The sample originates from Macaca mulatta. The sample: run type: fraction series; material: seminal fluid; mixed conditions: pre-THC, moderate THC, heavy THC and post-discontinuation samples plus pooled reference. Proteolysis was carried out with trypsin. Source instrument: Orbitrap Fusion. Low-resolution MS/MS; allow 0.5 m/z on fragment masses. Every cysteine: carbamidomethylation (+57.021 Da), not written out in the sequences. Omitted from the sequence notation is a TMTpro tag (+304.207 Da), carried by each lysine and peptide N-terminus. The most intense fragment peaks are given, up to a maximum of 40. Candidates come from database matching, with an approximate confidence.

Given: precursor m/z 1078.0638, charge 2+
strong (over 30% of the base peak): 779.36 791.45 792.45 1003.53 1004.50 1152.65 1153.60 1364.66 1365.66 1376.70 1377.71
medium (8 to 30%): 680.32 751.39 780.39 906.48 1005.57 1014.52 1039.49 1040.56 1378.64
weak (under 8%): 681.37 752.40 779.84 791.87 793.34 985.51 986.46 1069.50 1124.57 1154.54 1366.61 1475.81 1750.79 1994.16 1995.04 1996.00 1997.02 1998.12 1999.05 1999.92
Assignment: TCNVPYIPN[Deamidated]GVYSPLR
Match probability: 90%
Explained intensity: 79%
Cleavages seen: 6 of 15
Order taken from the database: T1-N3, P5-Y6, G10-R16
Identified fragments: y7 (791.45), y9 (1003.53), b4 (779.36), b7 (1152.65), y12 iso1 (1377.71), y12 (1376.70), y9 iso1 (1004.50), b9 (1364.66), b9 iso1 (1365.66), b7 iso1 (1153.60), b3 (680.32), a4 (751.39), b6 (1039.49), b6 iso1 (1040.56), y8 (906.48), b3 iso1 (681.37), a7 (1124.57), y9-H2O (985.51), y13 (1475.81)